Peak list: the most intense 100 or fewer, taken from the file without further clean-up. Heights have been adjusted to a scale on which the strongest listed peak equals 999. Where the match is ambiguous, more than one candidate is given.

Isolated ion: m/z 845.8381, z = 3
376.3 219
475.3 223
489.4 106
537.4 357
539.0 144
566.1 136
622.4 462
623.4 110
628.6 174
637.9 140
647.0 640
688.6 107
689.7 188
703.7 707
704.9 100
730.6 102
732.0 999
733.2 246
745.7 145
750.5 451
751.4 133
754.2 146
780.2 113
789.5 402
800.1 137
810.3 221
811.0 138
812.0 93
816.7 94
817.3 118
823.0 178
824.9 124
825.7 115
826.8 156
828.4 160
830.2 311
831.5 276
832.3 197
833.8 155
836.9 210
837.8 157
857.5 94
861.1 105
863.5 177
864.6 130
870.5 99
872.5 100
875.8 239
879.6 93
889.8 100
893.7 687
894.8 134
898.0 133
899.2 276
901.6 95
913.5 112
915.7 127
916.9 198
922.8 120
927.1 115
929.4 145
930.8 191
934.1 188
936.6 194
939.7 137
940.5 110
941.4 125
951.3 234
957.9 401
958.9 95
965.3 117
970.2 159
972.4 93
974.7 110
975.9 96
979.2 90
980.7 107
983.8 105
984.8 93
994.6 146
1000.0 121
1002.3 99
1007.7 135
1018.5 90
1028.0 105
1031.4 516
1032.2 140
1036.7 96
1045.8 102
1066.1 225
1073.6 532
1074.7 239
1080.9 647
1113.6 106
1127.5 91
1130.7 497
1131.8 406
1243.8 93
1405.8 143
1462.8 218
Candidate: [+229.1629]-IHVGNQVVSELGPIIQFVK[+229.1629]
How sure: 0.99
Other contenders: -
Theoretical neutral mass: 2534.4990 Da; Intensity explained: 45%; Cleavages seen: 9 of 18; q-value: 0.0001; Source protein: Metaxin 2 (Mtx2, A0A8I5ZX94); Location: 75-93; Species: Rattus norvegicus
Interpreted peaks: y1+ 376.3, y2+ 475.3, y7++ 537.4, b8++ 539.0, y3+ 622.4, y3+ M+1 623.4, b10++ 647.0, b11++ 703.7, y11++ 730.6, b12++ 732.0, y4+ or b5+ 750.5, y5+ 863.5, y14++ or b15++ 893.7, b16++ 957.9, y16++ 979.2, b17++ 1031.4, y7+ 1073.6, y7+ M+1 1074.7, b18++ 1080.9, y8+ 1130.7, y8+ M+1 1131.8, y9+ 1243.8, b11+ 1405.8, b12+ 1462.8

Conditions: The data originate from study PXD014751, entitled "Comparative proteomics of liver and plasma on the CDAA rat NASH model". This one is from Rattus norvegicus. Experimental condition: strain: Han Wistar (RjHan:WI); time: 12 weeks on diet; diet: CDAA and CSAA animals mixed in one TMT plex. Digestion enzyme: trypsin. Measured on Orbitrap Fusion Lumos (CID). Fragment m/z values are accurate only to about 0.5.